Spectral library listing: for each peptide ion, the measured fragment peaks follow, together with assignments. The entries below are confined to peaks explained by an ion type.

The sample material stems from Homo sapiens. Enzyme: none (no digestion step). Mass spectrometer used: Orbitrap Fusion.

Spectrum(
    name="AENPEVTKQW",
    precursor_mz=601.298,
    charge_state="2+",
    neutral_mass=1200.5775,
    peakList={
    887.464: (919, "y7"),
    870.435: (204, "y7-17"),
    869.459: (87, "y7-18"),
    790.415: (233, "y6"),
    772.400: (117, "y6-18"),
    683.373: (366, "int PEVTKQ"),
    661.367: (346, "y5"),
    623.274: (95, "b6-17"),
    562.298: (498, "y4"),
    555.315: (356, "int PEVTK"),
    461.251: (345, "y3"),
    457.278: (157, "int VTKQ"),
    444.235: (610, "y7^2+"),
    440.217: (102, "int NPEV"),
    427.220: (263, "int PEVT"),
    358.209: (217, "int TKQ"),
    341.145: (115, "int ENP"),
    333.157: (144, "y2"),
    326.172: (201, "int PEV"),
    315.146: (223, "y2-18"),
    315.128: (103, "b3"),
    205.098: (181, "y1"),
    201.088: (999, "b2"),
    173.092: (835, "a2"),
    159.092: (99, "immonium W"),
    102.055: (86, "immonium E"),
    101.071: (88, "immonium Q")
}
)
ID confidence: almost certain, 99%

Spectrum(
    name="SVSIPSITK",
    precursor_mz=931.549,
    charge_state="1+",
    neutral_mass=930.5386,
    peakList={
    913.537: (16, "parent-18"),
    745.446: (56, "y7"),
    666.384: (15, "b7-18"),
    658.415: (51, "y6"),
    571.310: (22, "b6"),
    553.300: (17, "b6-18"),
    545.330: (999, "y5"),
    527.320: (108, "y5-18"),
    466.266: (12, "b5-18"),
    448.280: (56, "y4"),
    430.266: (21, "y4-18"),
    399.225: (109, "int PSIT"),
    387.224: (31, "b4"),
    369.214: (105, "b4-18"),
    361.245: (80, "y3"),
    359.229: (31, "a4"),
    298.177: (126, "int SIP"),
    280.166: (127, "int SIP-18"),
    274.140: (196, "b3"),
    248.161: (132, "y2"),
    230.151: (35, "y2-18"),
    215.139: (16, "int IT"),
    201.123: (18, "int SI"),
    187.108: (110, "b2"),
    185.092: (103, "int PS"),
    173.129: (38, "int SI-28"),
    167.082: (53, "int PS-18"),
    159.113: (70, "a2"),
    157.097: (15, "int PS-28"),
    147.113: (18, "y1")
}
)
ID confidence: almost certain, 99%

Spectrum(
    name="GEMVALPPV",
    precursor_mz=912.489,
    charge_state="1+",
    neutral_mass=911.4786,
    peakList={
    488.218: (37, "b5"),
    460.224: (40, "a5"),
    425.274: (48, "y4"),
    417.179: (25, "b4"),
    318.112: (94, "b3"),
    312.193: (999, "y3"),
    302.155: (25, "int MVA"),
    231.117: (33, "int MV"),
    215.140: (371, "y2"),
    211.144: (16, "int LP"),
    195.114: (18, "int PP"),
    187.072: (23, "b2"),
    171.113: (12, "int VA")
}
)
ID confidence: almost certain, 99%

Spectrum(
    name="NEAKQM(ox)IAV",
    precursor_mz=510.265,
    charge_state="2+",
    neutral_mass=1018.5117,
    peakList={
    776.433: (211, "y7"),
    718.322: (999, "b6"),
    712.438: (158, "y7-64"),
    701.295: (156, "b6-17"),
    654.324: (210, "b6-64"),
    641.404: (92, "y6-64"),
    571.286: (535, "b5"),
    554.257: (146, "b5-17"),
    553.274: (208, "b5-18"),
    517.280: (81, "int KQM(ox)I"),
    475.235: (255, "int AKQM(ox)"),
    426.200: (95, "b4-17"),
    404.198: (93, "int KQM(ox)"),
    359.663: (349, "b6^2+"),
    351.151: (82, "b6-17^2+"),
    328.199: (81, "int AKQ"),
    315.131: (187, "b3"),
    244.094: (629, "b2"),
    226.082: (274, "b2-18"),
    216.098: (615, "a2"),
    189.124: (320, "y2"),
    118.086: (255, "y1"),
    102.055: (157, "immonium E")
}
)
ID confidence: almost certain, 99%

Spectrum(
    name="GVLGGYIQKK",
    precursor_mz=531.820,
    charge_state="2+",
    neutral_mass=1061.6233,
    peakList={
    906.544: (467, "y8"),
    793.459: (999, "y7"),
    776.432: (48, "y7-17"),
    736.438: (209, "y6"),
    679.415: (84, "y5"),
    516.352: (102, "y4"),
    453.775: (221, "y8^2+"),
    403.266: (140, "y3"),
    397.233: (135, "y7^2+"),
    391.198: (136, "int LGGY"),
    386.239: (32, "y3-17"),
    385.256: (68, "y3-18"),
    370.246: (24, "int IQK"),
    368.720: (36, "y6^2+"),
    278.114: (129, "int GGY"),
    275.207: (138, "y2"),
    257.162: (33, "int QK"),
    242.150: (69, "int IQ"),
    171.113: (41, "int LG"),
    157.097: (134, "b2"),
    147.113: (32, "y1"),
    136.076: (196, "immonium Y"),
    129.102: (672, "a2")
}
)
ID confidence: almost certain, 99%

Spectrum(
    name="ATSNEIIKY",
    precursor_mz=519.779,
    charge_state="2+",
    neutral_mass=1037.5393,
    peakList={
    967.508: (68, "y8"),
    866.462: (574, "y7"),
    779.431: (177, "y6"),
    665.389: (115, "y5"),
    598.285: (78, "b6-18"),
    536.346: (101, "y4"),
    503.210: (141, "b5"),
    485.201: (74, "b5-18"),
    444.210: (506, "int SNEI"),
    432.173: (114, "int TSNE"),
    423.261: (212, "y3"),
    357.177: (211, "int NEI"),
    331.125: (784, "int SNE"),
    313.114: (106, "int SNE-18"),
    310.177: (999, "y2"),
    293.150: (153, "y2-17"),
    242.114: (77, "b3-18"),
    182.081: (169, "y1"),
    173.092: (286, "b2"),
    155.081: (176, "b2-18"),
    145.097: (476, "a2"),
    136.076: (230, "immonium Y"),
    102.055: (78, "immonium E")
}
)
ID confidence: almost certain, 99%